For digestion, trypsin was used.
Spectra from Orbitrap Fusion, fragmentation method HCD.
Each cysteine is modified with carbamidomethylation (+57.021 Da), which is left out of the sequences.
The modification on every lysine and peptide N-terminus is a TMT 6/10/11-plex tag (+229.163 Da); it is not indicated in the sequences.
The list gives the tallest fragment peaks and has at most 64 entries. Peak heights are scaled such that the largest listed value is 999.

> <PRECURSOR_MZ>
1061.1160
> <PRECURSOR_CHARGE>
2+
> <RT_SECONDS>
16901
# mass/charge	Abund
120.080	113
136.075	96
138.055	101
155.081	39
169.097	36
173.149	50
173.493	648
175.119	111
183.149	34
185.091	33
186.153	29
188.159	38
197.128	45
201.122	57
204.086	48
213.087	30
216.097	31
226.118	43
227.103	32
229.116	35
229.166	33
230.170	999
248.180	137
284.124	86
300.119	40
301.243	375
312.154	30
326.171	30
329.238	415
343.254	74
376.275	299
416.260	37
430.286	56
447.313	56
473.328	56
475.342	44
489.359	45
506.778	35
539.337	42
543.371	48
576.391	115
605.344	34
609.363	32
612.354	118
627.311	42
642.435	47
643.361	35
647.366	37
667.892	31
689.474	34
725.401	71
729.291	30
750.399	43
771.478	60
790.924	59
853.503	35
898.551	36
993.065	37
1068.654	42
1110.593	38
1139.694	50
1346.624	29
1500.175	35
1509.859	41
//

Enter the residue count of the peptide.
The peptide is 19 residues long.

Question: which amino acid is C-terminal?
R, arginine.

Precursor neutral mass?
By the relation M = (m/z − 1.00728) × 2, M is 2120.217 Da.

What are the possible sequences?
VPADLGAEAGLQQLLGALR
Reliability: 0.99

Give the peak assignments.
175.119 y1, 230.170 intact tag, 284.124 internal-PAD, 301.243 a1, 329.238 b1, 416.260 y4, 612.354 b4, 642.435 y6, 853.503 b7, 898.551 y8, 1068.654 y10, 1110.593 b10, 1139.694 y11, 1509.859 y15

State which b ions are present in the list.
b1, b4, b7 and b10.

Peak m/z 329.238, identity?
The identity of the m/z 329.238 peak is b1: the first residue (V), charge 1+.

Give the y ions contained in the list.
y1, y4, y6, y8, y10, y11 and y15.